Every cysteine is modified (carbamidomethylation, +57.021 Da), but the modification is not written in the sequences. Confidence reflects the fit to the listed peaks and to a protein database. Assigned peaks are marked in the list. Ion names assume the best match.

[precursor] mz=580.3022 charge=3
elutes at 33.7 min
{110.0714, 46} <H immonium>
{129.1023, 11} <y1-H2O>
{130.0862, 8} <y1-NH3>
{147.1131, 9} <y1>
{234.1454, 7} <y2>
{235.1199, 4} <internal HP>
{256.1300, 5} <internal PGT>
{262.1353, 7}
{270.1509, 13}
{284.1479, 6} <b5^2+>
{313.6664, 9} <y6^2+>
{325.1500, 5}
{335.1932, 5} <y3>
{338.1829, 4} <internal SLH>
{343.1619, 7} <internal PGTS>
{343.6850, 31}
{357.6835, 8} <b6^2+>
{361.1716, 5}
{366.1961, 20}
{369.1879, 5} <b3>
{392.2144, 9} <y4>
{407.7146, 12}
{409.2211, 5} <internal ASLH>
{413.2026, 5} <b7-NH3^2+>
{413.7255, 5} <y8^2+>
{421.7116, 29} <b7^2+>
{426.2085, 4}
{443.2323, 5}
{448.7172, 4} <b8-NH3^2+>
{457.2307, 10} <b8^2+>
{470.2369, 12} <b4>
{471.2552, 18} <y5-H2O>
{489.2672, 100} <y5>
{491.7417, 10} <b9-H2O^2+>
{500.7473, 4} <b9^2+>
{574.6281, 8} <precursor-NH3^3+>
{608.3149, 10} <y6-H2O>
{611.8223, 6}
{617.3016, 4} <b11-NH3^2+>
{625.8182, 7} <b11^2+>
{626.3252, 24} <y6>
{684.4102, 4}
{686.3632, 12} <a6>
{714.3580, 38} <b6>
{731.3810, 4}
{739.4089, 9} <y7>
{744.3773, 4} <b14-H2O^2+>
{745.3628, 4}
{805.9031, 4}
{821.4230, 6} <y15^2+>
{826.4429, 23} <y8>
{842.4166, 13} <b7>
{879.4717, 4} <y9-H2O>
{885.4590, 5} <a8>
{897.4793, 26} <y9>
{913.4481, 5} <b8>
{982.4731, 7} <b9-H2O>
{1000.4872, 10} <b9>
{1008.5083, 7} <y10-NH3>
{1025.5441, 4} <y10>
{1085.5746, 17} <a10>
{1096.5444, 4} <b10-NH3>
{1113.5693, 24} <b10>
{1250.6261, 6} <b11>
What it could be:
1) PDRTPFQASLHPGTSK (confidence 99%)
PTMs: none | Chemical formula: C76H119N23O24 | Theoretical neutral mass: 1737.8798 Da

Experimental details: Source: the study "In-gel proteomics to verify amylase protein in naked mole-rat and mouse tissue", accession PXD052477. Species listed for the study: Mus musculus and Heterocephalus glaber. Digestion enzyme: trypsin. Spectra from Orbitrap Exploris 480, fragmentation method HCD.